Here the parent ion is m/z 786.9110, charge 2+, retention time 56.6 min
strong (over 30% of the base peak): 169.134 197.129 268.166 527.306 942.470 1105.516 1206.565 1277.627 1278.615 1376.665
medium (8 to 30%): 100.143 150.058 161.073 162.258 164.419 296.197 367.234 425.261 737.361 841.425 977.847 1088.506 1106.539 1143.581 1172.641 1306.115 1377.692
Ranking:
- VPVATYTNSSQPFR(+6)	99%
Mods: a heavy SILAC label on R14; Elemental formula: C64[13C]6H107N19O22; Monoisotopic mass: 1571.8039 Da; Mass error: +2.2 ppm; Share of listed intensity explained: 69%; Backbone bonds with an ion: 8 of 13; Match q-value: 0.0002; From protein: DNA polymerase delta subunit 2 (POLD2, P49005); Protein positions: 27-40; Taxon: Homo sapiens; Precursor neutral mass: 1571.807 Da; Order not fixed by the main ion series: N8-Q11, P12-R14
Matched peaks:
mz,ion
169.134,a2
197.129,b2
268.166,internal PVA
296.197,b3
367.234,b4
425.261,y3
737.361,y13^2
841.425,y7
942.470,y8
1088.506,y9-NH3
1105.516,y9
1206.565,y10
1277.627,y11
1376.665,y12

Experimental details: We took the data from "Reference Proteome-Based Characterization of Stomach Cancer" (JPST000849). Source species: Homo sapiens. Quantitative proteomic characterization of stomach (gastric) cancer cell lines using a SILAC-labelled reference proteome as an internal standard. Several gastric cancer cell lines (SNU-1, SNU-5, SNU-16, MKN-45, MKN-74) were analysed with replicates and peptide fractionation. The sample: strain: SNU-1; material: cells; health: stomach cancer; fraction: fraction 7. Digestion enzyme: trypsin. These are HCD spectra acquired on Q Exactive.